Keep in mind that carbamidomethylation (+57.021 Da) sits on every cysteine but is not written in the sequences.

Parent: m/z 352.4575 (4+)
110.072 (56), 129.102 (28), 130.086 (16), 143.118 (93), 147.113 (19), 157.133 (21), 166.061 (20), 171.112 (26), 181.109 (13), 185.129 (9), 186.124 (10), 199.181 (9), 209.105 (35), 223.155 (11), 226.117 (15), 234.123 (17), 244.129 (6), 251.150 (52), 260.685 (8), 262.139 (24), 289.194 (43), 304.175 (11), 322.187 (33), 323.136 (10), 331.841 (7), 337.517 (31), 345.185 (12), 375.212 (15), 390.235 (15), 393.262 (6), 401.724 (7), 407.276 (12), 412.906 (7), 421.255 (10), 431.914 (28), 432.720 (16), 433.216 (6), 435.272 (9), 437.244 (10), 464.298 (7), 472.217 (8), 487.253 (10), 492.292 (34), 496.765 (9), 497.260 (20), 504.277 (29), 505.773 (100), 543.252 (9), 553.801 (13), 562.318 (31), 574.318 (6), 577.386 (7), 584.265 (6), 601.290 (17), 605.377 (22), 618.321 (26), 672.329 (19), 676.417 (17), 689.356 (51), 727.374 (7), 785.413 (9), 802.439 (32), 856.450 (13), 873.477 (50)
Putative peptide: IGLIHAIANNKDK (confident)
Mods: none; Formula: C62H107N19O18; Calculated monoisotopic mass: 1405.8041 Da; Taxon: Homo sapiens; Measured neutral mass: 1405.801 Da
Explained peaks: 110.07: H immonium, 129.10: y1-H2O, 130.09: y1-NH3, 143.12: a2, 147.11: y1, 157.13: int. AI-CO, 171.11: b2, 181.11: int. HA-CO, 185.13: int. AI, 209.11: int. HA, 223.16: int. IH-CO, 244.13: y2-H2O, 251.15: int. IH, 262.14: y2, 322.19: int. IHA, 337.52: y9 3+, 345.19: y6 2+, 375.21: y10 3+, 390.24: y3, 401.72: y7 2+, 412.91: y11 3+, 421.26: int. GLIH, 431.91: y12 3+, 435.27: int. LIHA, 437.24: y8 2+, 472.22: int. NNKD, 487.25: y4-NH3, 496.77: y9-H2O 2+, 497.26: y9-NH3 2+, 504.28: y4, 505.77: y9 2+, 553.80: y10-NH3 2+, 562.32: y10 2+, 577.39: a6, 601.29: y5-NH3, 605.38: b6, 618.32: y5, 672.33: y6-NH3, 689.36: y6, 785.41: y7-NH3, 802.44: y7, 856.45: y8-NH3, 873.48: y8

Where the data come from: The sample was sourced from Homo sapiens. Fragmentation = HCD.